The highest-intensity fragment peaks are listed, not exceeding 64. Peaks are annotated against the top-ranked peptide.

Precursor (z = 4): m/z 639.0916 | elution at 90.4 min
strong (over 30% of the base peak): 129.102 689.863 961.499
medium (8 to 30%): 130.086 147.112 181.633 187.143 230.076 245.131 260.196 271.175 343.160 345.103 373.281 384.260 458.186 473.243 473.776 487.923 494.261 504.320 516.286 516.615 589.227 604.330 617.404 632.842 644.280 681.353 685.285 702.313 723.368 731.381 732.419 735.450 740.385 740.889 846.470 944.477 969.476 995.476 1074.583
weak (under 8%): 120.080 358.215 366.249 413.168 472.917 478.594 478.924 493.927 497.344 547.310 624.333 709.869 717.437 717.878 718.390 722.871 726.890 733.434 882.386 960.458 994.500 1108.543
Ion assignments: y8 at 961.50; y1-H2O at 129.10; b13^2+ at 689.86; y4 at 504.32; b7 at 735.45; y7 at 846.47; b4 at 384.26; b14-H2O^2+ at 731.38; internal-LDND at 458.19; y1 at 147.11; y5 at 617.40; b12^2+ at 632.84; b14^2+ isotope at 740.89; y3 at 373.28; b14^2+ at 740.39; internal-DND at 345.10; y2 at 260.20; y9 at 1074.58; b11^2+ at 604.33; y8-NH3 at 944.48; internal-LDN at 343.16; y1-NH3 at 130.09; b9^2+ at 473.78; internal-DIML at 473.24; b14^3+ isotope at 494.26; y3^2+ at 187.14; internal-IM at 245.13; y17-H2O^2+ at 969.48; internal-DN at 230.08; b13-NH3^2+ at 681.35; internal-PNFNGN at 644.28; b3 at 271.18; b5 at 497.34; b4-H2O at 366.25; internal-IML at 358.22; b14^3+ at 493.93; b10^2+ at 547.31; b7-H2O at 717.44; b18-NH3^2+ at 960.46; b12-NH3^2+ at 624.33; immonium F at 120.08
Suggested sequence: AAKIITHPNFNGNTLDNDIMLIK - very strong
Modifications: none
Theoretical neutral mass: 2552.3421 Da
Organism: Sus scrofa
Neutral mass: 2552.337 Da
Order taken from the database: A1-K3, T6-H7, P8-N9, N17-D18

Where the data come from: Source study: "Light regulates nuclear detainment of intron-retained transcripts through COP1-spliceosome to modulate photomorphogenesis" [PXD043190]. Taxon: Arabidopsis thaliana. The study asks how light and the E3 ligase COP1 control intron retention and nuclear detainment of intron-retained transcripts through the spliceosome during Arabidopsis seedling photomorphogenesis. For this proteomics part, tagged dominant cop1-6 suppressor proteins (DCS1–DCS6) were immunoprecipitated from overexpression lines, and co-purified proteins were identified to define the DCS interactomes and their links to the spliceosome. Conditions of this sample: genotype: DCS2 overexpression (YFP tag); treatment: immunoprecipitation bait DCS2 (YFP tag). Proteolysis was carried out with trypsin. The instrument in this experiment was Orbitrap Fusion; ions were fragmented by HCD.